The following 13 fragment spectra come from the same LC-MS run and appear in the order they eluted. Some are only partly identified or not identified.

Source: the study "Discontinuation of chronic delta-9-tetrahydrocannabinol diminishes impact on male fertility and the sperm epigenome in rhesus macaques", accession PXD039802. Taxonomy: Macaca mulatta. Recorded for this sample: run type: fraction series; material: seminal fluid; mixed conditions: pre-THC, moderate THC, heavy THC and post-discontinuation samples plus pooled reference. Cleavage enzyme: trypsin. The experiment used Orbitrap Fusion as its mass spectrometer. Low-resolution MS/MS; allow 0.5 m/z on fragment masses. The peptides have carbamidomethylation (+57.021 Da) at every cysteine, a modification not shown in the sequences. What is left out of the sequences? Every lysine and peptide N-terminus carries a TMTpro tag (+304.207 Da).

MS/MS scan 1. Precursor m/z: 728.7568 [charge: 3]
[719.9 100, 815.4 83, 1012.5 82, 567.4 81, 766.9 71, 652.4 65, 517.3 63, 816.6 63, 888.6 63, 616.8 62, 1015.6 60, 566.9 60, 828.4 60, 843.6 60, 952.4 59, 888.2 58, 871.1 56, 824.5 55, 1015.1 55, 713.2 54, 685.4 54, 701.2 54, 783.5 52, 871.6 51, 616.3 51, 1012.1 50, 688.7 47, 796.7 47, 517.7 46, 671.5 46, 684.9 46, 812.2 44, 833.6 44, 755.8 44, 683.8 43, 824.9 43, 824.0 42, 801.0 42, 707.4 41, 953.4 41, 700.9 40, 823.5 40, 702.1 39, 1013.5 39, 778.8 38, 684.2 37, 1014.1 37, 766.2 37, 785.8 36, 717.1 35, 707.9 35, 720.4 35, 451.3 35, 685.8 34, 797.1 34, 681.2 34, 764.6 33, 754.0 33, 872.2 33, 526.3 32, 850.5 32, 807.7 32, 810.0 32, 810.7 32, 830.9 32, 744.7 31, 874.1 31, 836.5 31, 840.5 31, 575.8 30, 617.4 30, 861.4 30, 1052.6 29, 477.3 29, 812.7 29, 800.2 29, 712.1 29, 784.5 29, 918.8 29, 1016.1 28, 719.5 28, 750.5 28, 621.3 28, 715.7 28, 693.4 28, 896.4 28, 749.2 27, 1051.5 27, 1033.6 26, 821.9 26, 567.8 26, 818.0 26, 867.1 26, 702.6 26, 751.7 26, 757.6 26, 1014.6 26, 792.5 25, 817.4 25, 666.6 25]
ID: HVIEIHVVHYNSK picked at isotope +1 99%
Mods: only the fixed ones; Residues the ladder does not order: I3-E4
Interpreted peaks:
* 451.3 = y1
* 517.3 = b6^2
* 526.3 = y6^2
* 566.9 = b7^2
* 575.8 = y7^2
* 616.3 = b8^2
* 652.4 = y3
* 684.9 = b9^2
* 700.9 = y9^2
* 757.6 = b10-H2O^2
* 783.5 = b4
* 784.5 = b4+i
* 815.4 = y4
* 821.9 = y11^2
* 823.5 = b11^2
* 867.1 = b12^2
* 871.6 = y12^2
* 896.4 = b5
* 952.4 = y5
* 953.4 = y5+i
* 1033.6 = b6
* 1051.5 = y6

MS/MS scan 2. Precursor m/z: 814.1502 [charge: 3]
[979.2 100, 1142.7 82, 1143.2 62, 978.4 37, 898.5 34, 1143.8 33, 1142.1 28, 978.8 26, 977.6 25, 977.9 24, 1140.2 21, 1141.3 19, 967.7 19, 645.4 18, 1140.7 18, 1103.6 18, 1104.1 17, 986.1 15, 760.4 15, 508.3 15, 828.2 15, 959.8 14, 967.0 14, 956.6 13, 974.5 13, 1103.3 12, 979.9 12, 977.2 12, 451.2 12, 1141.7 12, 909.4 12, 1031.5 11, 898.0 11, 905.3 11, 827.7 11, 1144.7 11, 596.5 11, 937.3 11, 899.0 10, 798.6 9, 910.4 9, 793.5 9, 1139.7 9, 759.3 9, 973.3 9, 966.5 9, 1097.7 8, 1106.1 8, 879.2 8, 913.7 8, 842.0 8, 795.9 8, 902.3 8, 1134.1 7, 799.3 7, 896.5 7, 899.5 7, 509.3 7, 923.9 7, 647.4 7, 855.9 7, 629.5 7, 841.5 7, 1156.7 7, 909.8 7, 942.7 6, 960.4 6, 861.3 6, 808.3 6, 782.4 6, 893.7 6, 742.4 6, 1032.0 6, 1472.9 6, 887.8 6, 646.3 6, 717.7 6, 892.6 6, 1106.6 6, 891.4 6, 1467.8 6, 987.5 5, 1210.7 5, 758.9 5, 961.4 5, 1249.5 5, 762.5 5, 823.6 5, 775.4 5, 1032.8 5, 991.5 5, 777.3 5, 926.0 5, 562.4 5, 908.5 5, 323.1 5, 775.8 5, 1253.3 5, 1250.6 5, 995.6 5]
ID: GSISIQTEEKIHGK picked at isotope +1 75%; alternatively GSISIQ[+0.9840]TEEKIHGK 15%
Interpreted peaks for the leading candidate:
* 451.2 = y1
* 508.3 = y2
* 562.4 = b3
* 645.4 = y3
* 646.3 = y3+i
* 762.5 = b5
* 775.4 = y8^2
* 841.5 = b10^2
* 898.0 = b11^2
* 967.0 = b12^2
* 986.1 = b13-H2O^2
* 991.5 = b7
* 1249.5 = b9
* 1250.6 = b9+i

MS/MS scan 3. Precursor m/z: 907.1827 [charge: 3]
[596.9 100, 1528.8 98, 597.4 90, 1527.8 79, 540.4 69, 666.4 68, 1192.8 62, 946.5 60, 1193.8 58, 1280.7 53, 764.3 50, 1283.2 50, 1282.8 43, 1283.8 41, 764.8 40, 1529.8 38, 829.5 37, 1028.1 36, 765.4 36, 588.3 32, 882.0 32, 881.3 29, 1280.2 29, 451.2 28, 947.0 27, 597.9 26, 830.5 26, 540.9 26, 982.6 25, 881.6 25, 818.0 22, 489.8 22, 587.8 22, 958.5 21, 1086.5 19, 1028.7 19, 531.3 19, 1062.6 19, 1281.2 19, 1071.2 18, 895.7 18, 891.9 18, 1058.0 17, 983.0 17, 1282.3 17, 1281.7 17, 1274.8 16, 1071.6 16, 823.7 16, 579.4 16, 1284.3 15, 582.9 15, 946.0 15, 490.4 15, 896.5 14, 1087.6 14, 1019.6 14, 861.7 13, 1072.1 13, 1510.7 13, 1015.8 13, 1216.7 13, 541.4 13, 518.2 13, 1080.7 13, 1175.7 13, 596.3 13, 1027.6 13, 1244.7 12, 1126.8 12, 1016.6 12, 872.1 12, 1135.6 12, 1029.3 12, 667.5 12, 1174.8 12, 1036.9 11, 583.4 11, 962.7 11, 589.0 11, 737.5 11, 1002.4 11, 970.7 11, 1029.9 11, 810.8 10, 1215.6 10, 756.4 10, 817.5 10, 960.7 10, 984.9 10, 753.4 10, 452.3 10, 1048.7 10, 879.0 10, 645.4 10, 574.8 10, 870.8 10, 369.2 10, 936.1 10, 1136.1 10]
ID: KQITIPSQEQEYSQK 99%
Mods: only the fixed ones; Cleavage: one end was not made by the enzyme; Residues the ladder does not order: Q2-I3, S7-Q8
Interpreted peaks:
* 451.2 = y1
* 452.3 = y1+i
* 489.8 = b3^2
* 540.4 = b4^2
* 579.4 = y2
* 596.9 = b5^2
* 645.4 = b6^2
* 666.4 = y3
* 667.5 = y3+i
* 737.5 = b1
* 753.4 = b8^2
* 764.3 = y10^2
* 817.5 = b9^2
* 829.5 = y4
* 882.0 = b10^2
* 946.5 = b11^2
* 958.5 = y5
* 960.7 = b3-H2O
* 1028.1 = b12^2
* 1071.2 = b13^2
* 1086.5 = y6
* 1087.6 = y6+i
* 1174.8 = b5-H2O
* 1192.8 = b5
* 1193.8 = b5+i
* 1215.6 = y7
* 1527.8 = y10

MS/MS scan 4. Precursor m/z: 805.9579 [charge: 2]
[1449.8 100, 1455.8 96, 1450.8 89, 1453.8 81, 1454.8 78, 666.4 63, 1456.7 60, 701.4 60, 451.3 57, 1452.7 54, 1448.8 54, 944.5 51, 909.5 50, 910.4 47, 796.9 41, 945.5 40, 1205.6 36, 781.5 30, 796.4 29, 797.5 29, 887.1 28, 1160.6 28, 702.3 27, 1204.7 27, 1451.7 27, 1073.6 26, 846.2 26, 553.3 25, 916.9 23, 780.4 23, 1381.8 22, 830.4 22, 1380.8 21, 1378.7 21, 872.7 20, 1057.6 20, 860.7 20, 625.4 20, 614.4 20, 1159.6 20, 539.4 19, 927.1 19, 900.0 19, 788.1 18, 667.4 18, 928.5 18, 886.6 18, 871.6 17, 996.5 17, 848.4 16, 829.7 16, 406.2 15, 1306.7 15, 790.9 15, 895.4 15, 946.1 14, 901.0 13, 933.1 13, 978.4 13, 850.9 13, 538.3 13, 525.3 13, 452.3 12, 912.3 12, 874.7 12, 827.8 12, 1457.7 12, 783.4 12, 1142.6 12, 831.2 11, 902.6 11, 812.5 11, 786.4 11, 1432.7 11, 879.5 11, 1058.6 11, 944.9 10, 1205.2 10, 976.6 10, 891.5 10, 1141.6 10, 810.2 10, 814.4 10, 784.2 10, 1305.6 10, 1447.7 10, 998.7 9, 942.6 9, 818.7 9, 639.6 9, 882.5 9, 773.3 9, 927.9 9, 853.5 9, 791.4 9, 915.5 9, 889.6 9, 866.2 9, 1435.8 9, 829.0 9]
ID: TFLNESYK picked at isotope +1 99%
Mods: only the fixed ones; Residues the ladder does not order: none
Interpreted peaks:
* 406.2 = b1
* 451.3 = y1
* 452.3 = y1+i
* 525.3 = a2
* 553.3 = b2
* 614.4 = y2
* 666.4 = b3
* 667.4 = b3+i
* 701.4 = y3
* 702.3 = y3+i
* 780.4 = b4
* 796.9 = precursor-H2O^2
* 830.4 = y4
* 891.5 = b5-H2O
* 909.5 = b5
* 944.5 = y5
* 996.5 = b6
* 1057.6 = y6
* 1058.6 = y6+i
* 1141.6 = b7-H2O
* 1142.6 = b7-NH3
* 1159.6 = b7
* 1204.7 = y7

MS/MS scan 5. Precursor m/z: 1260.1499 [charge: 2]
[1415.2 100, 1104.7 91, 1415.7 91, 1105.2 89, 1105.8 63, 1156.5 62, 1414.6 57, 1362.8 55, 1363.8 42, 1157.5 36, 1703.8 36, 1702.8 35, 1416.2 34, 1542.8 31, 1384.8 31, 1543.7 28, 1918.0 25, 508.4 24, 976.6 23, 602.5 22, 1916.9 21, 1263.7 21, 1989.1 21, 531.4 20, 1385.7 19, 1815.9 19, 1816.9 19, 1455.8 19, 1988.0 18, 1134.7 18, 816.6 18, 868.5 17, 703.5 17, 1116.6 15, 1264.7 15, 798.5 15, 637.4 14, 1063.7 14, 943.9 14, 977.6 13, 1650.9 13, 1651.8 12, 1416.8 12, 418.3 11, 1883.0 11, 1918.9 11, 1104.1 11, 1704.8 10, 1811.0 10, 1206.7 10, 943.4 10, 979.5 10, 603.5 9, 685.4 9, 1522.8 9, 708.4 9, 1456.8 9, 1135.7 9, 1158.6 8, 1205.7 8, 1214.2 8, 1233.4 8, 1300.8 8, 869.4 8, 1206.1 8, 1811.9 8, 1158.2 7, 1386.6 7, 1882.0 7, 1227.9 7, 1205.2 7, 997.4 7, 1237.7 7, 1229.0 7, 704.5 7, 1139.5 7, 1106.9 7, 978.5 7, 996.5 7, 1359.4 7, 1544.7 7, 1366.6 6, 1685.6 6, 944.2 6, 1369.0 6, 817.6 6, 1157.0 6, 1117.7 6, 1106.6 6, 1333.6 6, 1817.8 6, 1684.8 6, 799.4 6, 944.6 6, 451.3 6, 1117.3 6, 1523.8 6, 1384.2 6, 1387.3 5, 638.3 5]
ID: LLATLCSAEVCQCAEGK picked at isotope +1 99%
Mods: only the fixed ones; Residues the ladder does not order: none
Interpreted peaks:
* 418.3 = b1
* 451.3 = y1
* 508.4 = y2
* 531.4 = b2
* 602.5 = b3
* 603.5 = b3+i
* 637.4 = y3
* 638.3 = y3+i
* 685.4 = b4-H2O
* 703.5 = b4
* 704.5 = b4+i
* 708.4 = y4
* 798.5 = b5-H2O
* 799.4 = b5-H2O+i
* 816.6 = b5
* 817.6 = b5+i
* 868.5 = y5
* 869.4 = y5+i
* 976.6 = b6
* 977.6 = b6+i
* 979.5 = y6-NH3
* 996.5 = y6
* 1063.7 = b7
* 1116.6 = b8-H2O
* 1134.7 = b8
* 1135.7 = b8+i
* 1139.5 = y7-NH3
* 1156.5 = y7
* 1237.7 = y8-H2O
* 1263.7 = b9
* 1264.7 = b9+i
* 1362.8 = b10
* 1363.8 = b10+i
* 1366.6 = y9-H2O
* 1384.8 = y9
* 1385.7 = y9+i
* 1455.8 = y10
* 1456.8 = y10+i
* 1522.8 = b11
* 1523.8 = b11+i
* 1542.8 = y11
* 1543.7 = y11+i
* 1650.9 = b12
* 1651.8 = b12+i
* 1684.8 = y12-H2O
* 1685.6 = y12-H2O+i
* 1702.8 = y12
* 1703.8 = y12+i
* 1811.0 = b13
* 1811.9 = b13+i
* 1815.9 = y13
* 1816.9 = y13+i
* 1882.0 = b14
* 1916.9 = y14
* 1918.0 = y14+i
* 1988.0 = y15
* 1989.1 = y15+i

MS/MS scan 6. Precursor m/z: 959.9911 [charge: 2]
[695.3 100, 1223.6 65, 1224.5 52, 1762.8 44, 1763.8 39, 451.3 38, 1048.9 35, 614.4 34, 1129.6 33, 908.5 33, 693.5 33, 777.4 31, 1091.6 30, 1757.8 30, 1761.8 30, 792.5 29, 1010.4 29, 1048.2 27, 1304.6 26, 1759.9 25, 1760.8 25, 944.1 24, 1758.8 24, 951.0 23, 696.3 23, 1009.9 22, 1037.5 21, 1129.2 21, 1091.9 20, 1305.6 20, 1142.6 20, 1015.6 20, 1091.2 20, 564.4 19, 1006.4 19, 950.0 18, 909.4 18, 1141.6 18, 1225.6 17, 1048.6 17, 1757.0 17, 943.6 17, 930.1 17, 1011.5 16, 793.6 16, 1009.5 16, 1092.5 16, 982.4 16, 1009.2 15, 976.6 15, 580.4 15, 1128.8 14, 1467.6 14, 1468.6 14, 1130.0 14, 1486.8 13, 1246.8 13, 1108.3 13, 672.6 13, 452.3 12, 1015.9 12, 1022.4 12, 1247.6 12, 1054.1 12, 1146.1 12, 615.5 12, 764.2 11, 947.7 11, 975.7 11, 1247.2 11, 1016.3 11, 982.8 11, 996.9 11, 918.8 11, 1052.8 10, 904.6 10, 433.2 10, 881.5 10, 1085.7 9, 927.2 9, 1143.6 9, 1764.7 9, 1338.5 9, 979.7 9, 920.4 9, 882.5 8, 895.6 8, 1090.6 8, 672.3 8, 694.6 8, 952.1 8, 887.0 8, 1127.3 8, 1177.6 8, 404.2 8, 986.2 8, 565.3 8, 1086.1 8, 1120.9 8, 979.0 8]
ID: GAFDWEMYYK picked at isotope +1 99%
Mods: only the fixed ones; Residues the ladder does not order: G1-A2
Interpreted peaks:
* 433.2 = b2
* 451.3 = y1
* 452.3 = y1+i
* 580.4 = b3
* 614.4 = y2
* 615.5 = y2+i
* 695.3 = b4
* 696.3 = b4+i
* 777.4 = y3
* 881.5 = b5
* 908.5 = y4
* 909.4 = y4+i
* 1010.4 = b6
* 1011.5 = b6+i
* 1037.5 = y5
* 1141.6 = b7
* 1223.6 = y6
* 1224.5 = y6+i
* 1304.6 = b8
* 1305.6 = b8+i
* 1338.5 = y7
* 1467.6 = b9
* 1468.6 = b9+i

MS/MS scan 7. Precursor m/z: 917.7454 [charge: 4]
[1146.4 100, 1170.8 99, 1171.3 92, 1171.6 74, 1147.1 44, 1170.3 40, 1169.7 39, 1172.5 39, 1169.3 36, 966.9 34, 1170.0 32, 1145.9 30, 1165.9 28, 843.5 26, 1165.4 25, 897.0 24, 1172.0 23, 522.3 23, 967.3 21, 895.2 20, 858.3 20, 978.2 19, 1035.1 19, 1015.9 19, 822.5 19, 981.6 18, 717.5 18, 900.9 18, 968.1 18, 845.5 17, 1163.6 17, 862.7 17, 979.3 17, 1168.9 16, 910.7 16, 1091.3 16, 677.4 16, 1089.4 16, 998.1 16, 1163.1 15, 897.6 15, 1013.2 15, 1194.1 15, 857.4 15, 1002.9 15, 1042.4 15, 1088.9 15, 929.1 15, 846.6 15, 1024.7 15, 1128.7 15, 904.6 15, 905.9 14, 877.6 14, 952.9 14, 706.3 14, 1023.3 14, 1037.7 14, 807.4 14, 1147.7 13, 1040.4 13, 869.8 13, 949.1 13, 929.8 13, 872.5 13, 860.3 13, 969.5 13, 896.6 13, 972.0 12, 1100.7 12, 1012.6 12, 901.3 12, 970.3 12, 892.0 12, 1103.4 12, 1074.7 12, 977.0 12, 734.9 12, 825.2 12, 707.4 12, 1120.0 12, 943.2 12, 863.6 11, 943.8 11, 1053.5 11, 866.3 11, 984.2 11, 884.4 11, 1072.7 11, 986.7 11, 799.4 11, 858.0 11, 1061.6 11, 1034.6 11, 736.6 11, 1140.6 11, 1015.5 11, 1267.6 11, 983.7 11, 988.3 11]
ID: VSLLCQENYLIKEGEEITCKDGR picked at isotope +1 25%; alternatively VSLLCQEN[+0.9840]YLIKEGEEITCKDGR 10%
Interpreted peaks for the leading candidate:
* 717.5 = b4
* 799.4 = y11^2
* 877.6 = b5
* 1040.4 = y6
* 1128.7 = y14^2 or b14^2
* 1145.9 = b21^3

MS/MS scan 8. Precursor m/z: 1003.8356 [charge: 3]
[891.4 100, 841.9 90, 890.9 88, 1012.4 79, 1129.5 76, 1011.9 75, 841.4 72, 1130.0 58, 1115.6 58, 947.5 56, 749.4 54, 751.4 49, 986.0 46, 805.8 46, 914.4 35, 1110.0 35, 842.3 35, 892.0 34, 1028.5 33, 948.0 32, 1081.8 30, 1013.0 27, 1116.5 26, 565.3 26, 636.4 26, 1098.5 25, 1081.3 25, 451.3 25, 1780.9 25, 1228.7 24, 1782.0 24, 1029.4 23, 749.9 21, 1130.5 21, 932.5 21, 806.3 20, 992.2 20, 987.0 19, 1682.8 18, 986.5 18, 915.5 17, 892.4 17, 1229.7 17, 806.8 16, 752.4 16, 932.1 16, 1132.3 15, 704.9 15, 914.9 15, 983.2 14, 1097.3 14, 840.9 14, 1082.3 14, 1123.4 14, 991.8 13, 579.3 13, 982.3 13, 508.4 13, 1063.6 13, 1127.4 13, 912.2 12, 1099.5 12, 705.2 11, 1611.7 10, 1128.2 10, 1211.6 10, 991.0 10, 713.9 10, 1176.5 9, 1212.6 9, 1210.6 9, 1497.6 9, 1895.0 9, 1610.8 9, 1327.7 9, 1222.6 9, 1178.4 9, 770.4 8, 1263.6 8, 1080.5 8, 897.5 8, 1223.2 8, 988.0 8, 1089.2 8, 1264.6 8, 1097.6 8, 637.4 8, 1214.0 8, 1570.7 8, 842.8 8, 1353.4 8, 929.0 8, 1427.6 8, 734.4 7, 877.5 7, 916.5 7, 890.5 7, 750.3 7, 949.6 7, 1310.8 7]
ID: GNMYYENSYALAVLSNYDANK picked at isotope +1 99%
Mods: only the fixed ones; Residues the ladder does not order: G1-Y4, Y5-N7, Y9-A10
Interpreted peaks:
* 451.3 = y1
* 565.3 = y2
* 579.3 = a3
* 636.4 = y3
* 637.4 = y3+i
* 734.4 = y4-NH3
* 749.4 = b10^2
* 751.4 = y4
* 752.4 = y4+i
* 770.4 = b4
* 805.8 = b11^2
* 841.9 = b12^2
* 891.4 = b13^2
* 897.5 = y5-NH3
* 914.4 = y5
* 947.5 = b14^2
* 991.0 = b15^2
* 1028.5 = y6
* 1029.4 = y6+i
* 1097.6 = y7-H2O
* 1098.5 = y7-NH3
* 1099.5 = y7-NH3+i
* 1115.6 = y7
* 1116.5 = y7+i
* 1129.5 = b17^2
* 1176.5 = b7
* 1210.6 = y8-H2O
* 1211.6 = y8-NH3
* 1212.6 = y8-NH3+i
* 1222.6 = b19^2
* 1228.7 = y8
* 1229.7 = y8+i
* 1263.6 = b8
* 1264.6 = b8+i
* 1310.8 = y9-NH3
* 1327.7 = y9
* 1497.6 = b10
* 1610.8 = b11
* 1611.7 = b11+i
* 1780.9 = b13
* 1782.0 = b13+i

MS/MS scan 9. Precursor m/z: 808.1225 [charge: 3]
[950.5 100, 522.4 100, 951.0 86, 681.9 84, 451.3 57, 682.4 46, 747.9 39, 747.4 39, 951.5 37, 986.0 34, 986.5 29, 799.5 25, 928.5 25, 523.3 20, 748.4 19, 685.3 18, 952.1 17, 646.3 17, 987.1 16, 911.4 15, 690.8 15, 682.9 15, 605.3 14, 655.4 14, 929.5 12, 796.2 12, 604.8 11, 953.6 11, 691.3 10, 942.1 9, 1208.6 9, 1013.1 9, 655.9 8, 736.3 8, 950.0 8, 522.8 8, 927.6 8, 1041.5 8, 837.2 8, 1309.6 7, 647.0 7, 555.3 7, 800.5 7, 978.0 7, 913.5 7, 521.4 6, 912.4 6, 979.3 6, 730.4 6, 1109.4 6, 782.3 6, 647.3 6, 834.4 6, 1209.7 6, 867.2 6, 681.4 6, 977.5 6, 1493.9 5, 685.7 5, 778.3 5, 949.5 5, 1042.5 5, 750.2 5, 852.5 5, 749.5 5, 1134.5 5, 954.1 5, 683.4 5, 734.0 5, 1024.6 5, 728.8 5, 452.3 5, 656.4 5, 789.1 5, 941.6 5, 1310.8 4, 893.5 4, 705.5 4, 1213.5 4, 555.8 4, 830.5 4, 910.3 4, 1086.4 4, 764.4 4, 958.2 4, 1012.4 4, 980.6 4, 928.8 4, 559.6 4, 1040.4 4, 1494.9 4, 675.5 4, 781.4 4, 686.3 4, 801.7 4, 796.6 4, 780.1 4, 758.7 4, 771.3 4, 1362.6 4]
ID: TFLSVQEVTAIENYAK picked at isotope +1 99%
Mods: only the fixed ones; Residues the ladder does not order: T1-V5, Q6-V8
Interpreted peaks:
* 451.3 = y1
* 452.3 = y1+i
* 522.4 = y2
* 605.3 = b8^2
* 646.3 = b9-H2O^2
* 655.4 = b9^2
* 681.9 = b10-H2O^2
* 685.3 = y3
* 690.8 = b10^2
* 747.9 = b11^2
* 781.4 = y4-H2O
* 799.5 = y4
* 800.5 = y4+i
* 852.5 = b5
* 911.4 = y5-NH3
* 912.4 = y5-NH3+i
* 928.5 = y5
* 950.5 = b14^2
* 986.0 = b15^2
* 1024.6 = y6-NH3
* 1041.5 = y6
* 1042.5 = y6+i
* 1208.6 = b8
* 1209.7 = b8+i
* 1493.9 = b11
* 1494.9 = b11+i

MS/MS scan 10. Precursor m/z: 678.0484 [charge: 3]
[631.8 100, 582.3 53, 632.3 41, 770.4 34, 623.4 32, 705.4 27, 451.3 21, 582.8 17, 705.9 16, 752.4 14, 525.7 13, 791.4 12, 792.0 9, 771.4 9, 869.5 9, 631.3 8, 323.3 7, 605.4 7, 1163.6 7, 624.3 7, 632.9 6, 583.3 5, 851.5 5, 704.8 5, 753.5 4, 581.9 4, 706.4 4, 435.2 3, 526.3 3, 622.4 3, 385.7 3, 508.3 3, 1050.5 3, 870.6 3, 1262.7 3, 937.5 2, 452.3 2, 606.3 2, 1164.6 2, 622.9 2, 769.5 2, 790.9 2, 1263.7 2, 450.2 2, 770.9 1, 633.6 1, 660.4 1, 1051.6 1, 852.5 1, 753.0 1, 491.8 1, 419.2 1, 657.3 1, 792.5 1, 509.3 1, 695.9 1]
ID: GMELSDLIVFN[+0.9840]GK 95%
Mods: deamidation on N11; Residues the ladder does not order: G1-E3, L4-D6
Interpreted peaks:
* 385.7 = y4^2
* 435.2 = y5^2
* 451.3 = y1
* 452.3 = y1+i
* 508.3 = y2
* 509.3 = y2+i
* 525.7 = b7^2
* 582.3 = b8^2
* 605.4 = y3-H2O
* 622.4 = b3
* 622.9 = b9-H2O^2
* 623.4 = y3
* 624.3 = y3+i
* 631.8 = b9^2
* 705.4 = b10^2
* 752.4 = y4-H2O
* 770.4 = y4
* 791.4 = b12^2
* 851.5 = y5-H2O
* 852.5 = y5-H2O+i
* 869.5 = y5
* 870.6 = y5+i
* 937.5 = b6
* 1050.5 = b7
* 1051.6 = b7+i
* 1163.6 = b8
* 1164.6 = b8+i
* 1262.7 = b9
* 1263.7 = b9+i

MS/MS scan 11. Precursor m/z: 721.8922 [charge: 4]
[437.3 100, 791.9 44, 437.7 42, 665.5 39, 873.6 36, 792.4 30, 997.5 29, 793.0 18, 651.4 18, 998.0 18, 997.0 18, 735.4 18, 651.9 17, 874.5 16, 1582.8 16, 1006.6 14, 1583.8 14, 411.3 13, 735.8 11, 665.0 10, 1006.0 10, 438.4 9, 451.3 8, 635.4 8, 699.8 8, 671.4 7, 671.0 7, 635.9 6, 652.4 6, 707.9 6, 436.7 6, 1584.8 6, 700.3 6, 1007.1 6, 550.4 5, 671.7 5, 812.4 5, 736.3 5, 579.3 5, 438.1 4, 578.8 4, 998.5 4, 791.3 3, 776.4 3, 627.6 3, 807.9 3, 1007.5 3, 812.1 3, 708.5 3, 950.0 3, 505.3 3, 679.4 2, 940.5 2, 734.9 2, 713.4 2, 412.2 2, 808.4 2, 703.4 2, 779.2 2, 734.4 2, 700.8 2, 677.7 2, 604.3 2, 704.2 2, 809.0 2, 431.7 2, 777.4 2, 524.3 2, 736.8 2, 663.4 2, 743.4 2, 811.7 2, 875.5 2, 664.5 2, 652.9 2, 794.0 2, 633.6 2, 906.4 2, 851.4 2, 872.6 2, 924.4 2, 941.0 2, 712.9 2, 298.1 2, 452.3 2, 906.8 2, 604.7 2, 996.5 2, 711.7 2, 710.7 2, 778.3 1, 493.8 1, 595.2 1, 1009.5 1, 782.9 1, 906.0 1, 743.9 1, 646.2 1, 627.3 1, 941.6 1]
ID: GTEAAGAM[+15.9949]FLEAIPMSIPPEVK picked at isotope +1 99%
Mods: oxidation on M8; Residues the ladder does not order: G1-A4, A7-L10, P14-I17
Interpreted peaks:
* 437.3 = y5^2
* 451.3 = y1
* 452.3 = y1+i
* 550.4 = y2
* 651.4 = y9^2
* 663.4 = b4
* 679.4 = y3
* 707.9 = y10^2
* 734.4 = b5
* 735.4 = b12^2
* 743.4 = y11^2
* 776.4 = y4
* 777.4 = y4+i
* 791.3 = b6
* 791.9 = b13^2
* 807.9 = y12^2
* 873.6 = y5
* 874.5 = y5+i
* 940.5 = b16-H2O^2
* 997.0 = b17-H2O^2
* 1006.0 = b17^2
* 1582.8 = b13
* 1583.8 = b13+i

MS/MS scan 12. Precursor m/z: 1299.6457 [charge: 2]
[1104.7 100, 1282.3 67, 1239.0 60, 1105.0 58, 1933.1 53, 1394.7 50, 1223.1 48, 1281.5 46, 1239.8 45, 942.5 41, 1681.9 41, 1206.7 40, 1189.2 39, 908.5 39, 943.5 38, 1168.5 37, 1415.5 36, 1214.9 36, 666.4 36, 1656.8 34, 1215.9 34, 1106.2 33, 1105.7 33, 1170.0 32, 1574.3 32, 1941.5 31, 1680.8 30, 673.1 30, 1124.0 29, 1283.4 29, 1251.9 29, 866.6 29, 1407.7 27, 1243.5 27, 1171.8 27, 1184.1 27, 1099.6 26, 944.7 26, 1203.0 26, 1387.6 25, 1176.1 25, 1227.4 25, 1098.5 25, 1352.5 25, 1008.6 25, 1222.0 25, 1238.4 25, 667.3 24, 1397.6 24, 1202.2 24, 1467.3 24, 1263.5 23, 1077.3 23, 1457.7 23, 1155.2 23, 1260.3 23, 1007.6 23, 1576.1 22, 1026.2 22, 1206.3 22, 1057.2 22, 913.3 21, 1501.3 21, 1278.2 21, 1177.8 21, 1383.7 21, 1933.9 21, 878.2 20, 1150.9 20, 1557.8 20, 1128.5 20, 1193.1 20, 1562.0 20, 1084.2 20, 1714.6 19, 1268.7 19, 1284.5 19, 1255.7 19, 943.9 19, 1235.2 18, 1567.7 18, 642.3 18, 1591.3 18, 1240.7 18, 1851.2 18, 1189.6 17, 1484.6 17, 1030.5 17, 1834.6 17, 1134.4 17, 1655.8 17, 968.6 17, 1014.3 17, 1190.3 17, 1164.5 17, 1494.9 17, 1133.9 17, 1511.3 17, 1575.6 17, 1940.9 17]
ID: no confident match

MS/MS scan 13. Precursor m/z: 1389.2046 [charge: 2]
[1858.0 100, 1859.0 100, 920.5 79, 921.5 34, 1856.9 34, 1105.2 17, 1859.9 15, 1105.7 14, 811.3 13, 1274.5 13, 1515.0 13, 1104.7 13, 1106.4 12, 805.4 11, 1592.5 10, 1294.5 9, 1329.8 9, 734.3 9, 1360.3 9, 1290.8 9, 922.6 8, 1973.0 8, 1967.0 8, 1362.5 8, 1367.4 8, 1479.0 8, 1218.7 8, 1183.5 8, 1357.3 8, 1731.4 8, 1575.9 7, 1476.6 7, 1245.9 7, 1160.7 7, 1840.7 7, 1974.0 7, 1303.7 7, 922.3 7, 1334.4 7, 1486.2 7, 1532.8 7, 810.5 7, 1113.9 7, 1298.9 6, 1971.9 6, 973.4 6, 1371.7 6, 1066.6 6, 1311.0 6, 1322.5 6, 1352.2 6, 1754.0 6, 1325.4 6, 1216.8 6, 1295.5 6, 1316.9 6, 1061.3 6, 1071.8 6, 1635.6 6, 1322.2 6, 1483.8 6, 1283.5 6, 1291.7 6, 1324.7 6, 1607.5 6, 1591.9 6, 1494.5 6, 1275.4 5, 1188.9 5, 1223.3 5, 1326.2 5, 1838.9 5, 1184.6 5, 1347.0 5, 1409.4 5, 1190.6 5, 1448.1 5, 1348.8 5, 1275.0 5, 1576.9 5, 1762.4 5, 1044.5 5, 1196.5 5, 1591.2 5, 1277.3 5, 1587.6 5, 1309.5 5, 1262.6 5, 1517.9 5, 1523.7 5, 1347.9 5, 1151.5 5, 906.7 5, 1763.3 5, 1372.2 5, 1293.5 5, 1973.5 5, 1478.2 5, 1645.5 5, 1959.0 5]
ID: GICVADPFEVTVMQDFFIDLR picked at isotope +1 80%
Interpreted peaks:
* 734.3 = b4
* 805.4 = b5
* 810.5 = y6
* 920.5 = b6
* 921.5 = b6+i
* 1151.5 = y19^2
* 1293.5 = b9
* 1483.8 = y12
* 1838.9 = y15-H2O
* 1856.9 = y15
* 1967.0 = b15
* 1971.9 = y16
* 1973.0 = y16+i